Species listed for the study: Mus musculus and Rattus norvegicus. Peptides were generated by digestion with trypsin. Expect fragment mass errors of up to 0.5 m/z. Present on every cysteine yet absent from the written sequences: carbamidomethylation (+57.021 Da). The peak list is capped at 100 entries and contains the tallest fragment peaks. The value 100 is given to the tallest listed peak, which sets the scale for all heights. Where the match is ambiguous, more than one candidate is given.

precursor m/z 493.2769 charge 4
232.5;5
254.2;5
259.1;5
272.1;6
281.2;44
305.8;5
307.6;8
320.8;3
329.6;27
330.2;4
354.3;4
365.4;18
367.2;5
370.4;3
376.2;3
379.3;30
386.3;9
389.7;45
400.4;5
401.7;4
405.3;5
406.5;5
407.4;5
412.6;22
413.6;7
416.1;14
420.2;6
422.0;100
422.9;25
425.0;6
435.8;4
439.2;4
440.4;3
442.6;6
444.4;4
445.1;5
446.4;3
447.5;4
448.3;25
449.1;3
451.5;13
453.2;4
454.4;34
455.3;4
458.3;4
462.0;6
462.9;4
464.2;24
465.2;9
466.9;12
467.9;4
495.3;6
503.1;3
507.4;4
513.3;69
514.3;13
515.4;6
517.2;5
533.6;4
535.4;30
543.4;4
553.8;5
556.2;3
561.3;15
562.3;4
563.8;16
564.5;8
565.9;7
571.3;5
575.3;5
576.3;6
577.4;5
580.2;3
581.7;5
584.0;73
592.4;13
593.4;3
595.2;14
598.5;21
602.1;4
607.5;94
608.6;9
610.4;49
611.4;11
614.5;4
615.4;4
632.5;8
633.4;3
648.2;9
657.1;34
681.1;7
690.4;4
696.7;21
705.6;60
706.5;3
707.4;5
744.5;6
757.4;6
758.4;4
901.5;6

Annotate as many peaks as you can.
281.2 = b6^2+, 329.6 = b7^2+, 367.2 = b4, 379.3 = b8^2+, 389.7 = b12^3+, 422.0 = b13^3+, 451.5 = y9^2+, 454.4 = b14^3+, 464.2 = b5, 465.2 = b5 iso1, 495.3 = y5-H2O, 513.3 = y5, 514.3 = y5 iso1, 535.4 = b11^2+ or y16^3+, 561.3 = b6, 562.3 = b6 iso1, 563.8 = y11^2+, 584.0 = b12^2+, 592.4 = y6-H2O, 593.4 = y6-H2O iso1, 598.5 = y12-H2O^2+, 607.5 = y12^2+, 610.4 = y6, 611.4 = y6 iso1, 632.5 = b13^2+, 657.1 = y13^2+, 705.6 = y14^2+, 707.4 = y7, 757.4 = b8, 901.5 = y9

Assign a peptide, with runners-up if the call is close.
AHGTPPPVSPKPPPPPTAPK, probability 0.99